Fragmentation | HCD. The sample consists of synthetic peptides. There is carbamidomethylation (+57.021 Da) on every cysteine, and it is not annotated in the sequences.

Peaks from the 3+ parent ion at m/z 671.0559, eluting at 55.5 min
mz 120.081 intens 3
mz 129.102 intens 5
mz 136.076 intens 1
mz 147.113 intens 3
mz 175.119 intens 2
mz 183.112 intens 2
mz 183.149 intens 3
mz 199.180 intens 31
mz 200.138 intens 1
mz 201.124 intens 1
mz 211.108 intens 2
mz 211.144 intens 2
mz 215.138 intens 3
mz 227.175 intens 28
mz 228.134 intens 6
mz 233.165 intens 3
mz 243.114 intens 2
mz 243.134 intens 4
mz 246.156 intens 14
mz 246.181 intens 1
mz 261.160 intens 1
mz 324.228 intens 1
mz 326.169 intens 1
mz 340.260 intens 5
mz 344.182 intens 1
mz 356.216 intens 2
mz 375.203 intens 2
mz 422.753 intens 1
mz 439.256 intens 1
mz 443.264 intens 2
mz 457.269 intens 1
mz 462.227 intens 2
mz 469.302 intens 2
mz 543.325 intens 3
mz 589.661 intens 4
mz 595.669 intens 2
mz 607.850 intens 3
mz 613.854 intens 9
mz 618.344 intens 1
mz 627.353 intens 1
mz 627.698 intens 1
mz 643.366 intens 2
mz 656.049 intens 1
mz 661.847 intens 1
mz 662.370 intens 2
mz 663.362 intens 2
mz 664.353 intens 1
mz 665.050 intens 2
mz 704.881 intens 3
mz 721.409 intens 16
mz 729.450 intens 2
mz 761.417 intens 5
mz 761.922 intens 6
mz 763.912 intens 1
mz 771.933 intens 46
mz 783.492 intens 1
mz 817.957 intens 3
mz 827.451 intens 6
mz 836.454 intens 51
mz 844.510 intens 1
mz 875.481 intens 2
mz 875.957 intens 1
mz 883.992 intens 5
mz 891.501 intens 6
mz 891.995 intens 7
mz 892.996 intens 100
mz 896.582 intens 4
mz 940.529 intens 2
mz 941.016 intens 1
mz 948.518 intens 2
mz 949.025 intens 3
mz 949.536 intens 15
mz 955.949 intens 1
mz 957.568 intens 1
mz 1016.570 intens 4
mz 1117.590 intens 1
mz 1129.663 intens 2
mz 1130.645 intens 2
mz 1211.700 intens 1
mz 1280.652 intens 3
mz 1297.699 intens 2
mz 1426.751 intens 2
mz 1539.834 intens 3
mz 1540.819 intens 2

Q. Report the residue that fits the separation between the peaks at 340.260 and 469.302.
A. gap=129.042; residue=glutamate (E); residue mass=129.043

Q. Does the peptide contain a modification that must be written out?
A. No, none to report.

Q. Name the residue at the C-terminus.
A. Residue: arginine (R).

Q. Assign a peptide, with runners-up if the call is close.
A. ILLETVQEQIRILTDAR (near certain)

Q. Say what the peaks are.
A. 175.119 (y_1) | 183.112 (int(TV-H2O)) | 199.180 (a_2) | 200.138 (int(VQ-CO)) | 201.124 (int(TV)) | 215.138 (int(LT)) | 227.175 (b_2) | 228.134 (int(VQ)) | 243.134 (int(LE)) | 246.156 (y_2) | 326.169 (int(LET-H2O)) | 340.260 (b_3) | 344.182 (int(LET)) | 356.216 (int(LLE)) | 422.753 (y_7^2) | 457.269 (int(LLET)) | 462.227 (y_4) | 469.302 (b_4) | 543.325 (y_9^2) | 595.669 (y_15^3) | 607.850 (y_10^2) | 663.362 (y_11-NH3^2) | 665.050 (parent-H2O^3) | 721.409 (y_12^2) | 771.933 (y_13^2) | 827.451 (y_14-H2O^2) | 836.454 (y_14^2) | 883.992 (y_15-H2O^2) | 892.996 (y_15^2) | 940.529 (y_16-H2O^2) | 941.016 (y_16-NH3^2) | 949.536 (y_16^2)